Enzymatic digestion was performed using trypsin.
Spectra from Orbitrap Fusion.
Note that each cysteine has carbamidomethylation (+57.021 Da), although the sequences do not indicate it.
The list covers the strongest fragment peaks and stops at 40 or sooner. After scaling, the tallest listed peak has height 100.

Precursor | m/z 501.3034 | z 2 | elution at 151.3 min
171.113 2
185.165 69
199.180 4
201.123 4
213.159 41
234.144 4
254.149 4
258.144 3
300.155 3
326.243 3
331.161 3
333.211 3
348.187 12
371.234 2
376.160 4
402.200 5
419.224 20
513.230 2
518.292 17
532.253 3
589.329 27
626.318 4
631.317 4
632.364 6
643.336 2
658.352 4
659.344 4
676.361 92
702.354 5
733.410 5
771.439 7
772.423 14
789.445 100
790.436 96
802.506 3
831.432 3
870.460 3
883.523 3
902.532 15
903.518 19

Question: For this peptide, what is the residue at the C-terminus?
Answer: The residue is lysine (K).

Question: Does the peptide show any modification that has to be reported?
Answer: No, none.

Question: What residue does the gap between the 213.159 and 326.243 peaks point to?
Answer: A difference of 113.084 is observed; it matches leucine or isoleucine (L/I), residue mass 113.084.

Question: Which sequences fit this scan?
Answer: VLLSAVANSK [almost certain, 99%]

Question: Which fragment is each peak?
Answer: 234.144 is y2 | 348.187 is y3 | 419.224 is y4 | 518.292 is y5 | 589.329 is y6 | 676.361 is y7 | 789.445 is y8 | 902.532 is y9 | 213.159 is b2 | 326.243 is b3 | 331.161 is y3-NH3 | 402.200 is y4-NH3 | 658.352 is y7-H2O | 771.439 is y8-H2O | 772.423 is y8-NH3 | 185.165 is a2 | 171.113 is internal-AV | 201.123 is internal-LS | 258.144 is internal-SAV